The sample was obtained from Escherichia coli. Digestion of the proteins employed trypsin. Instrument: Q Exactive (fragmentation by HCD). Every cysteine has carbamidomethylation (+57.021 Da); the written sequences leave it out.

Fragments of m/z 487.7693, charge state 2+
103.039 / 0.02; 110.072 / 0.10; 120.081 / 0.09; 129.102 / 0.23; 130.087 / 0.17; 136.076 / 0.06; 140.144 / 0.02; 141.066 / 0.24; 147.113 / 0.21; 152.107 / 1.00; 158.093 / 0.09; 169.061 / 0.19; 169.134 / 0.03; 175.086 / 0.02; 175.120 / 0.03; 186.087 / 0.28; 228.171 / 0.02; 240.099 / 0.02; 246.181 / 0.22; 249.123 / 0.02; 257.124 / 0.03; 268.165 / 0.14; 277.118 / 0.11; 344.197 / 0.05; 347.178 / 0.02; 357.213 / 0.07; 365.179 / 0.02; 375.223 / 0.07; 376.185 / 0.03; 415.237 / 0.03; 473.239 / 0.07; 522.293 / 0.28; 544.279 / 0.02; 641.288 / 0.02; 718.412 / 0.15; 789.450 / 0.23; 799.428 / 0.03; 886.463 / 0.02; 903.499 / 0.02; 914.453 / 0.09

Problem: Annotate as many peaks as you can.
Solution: 186.087: b(2); 522.293: y(4); 129.102: y(1)-H2O; 789.450: y(6); 246.181: y(2); 147.113: y(1); 169.061: b(2)-NH3; 130.087: y(1)-NH3; 718.412: y(5); 268.165: internal AK(+68.03); 277.118: internal FE; 158.093: a(2); 120.081: imm(F); 375.223: y(3); 357.213: y(3)-H2O; 473.239: internal K(+68.03)FE; 344.197: internal K(+68.03)F; 415.237: internal AK(+68.03)F; 257.124: b(3); 376.185: internal FEV; 886.463: y(7)-NH3; 544.279: internal AK(+68.03)FE; 903.499: y(7); 240.099: b(3)-NH3; 249.123: internal FE-CO; 365.179: b(6)(2+); 228.171: y(2)-H2O

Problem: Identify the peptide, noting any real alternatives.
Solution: ANAK(+68.03)FEVK [99%]

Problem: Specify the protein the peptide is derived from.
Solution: Large ribosomal subunit protein uL10 (rplJ, P0A7J5), residues 102 to 109.

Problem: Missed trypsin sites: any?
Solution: It has none.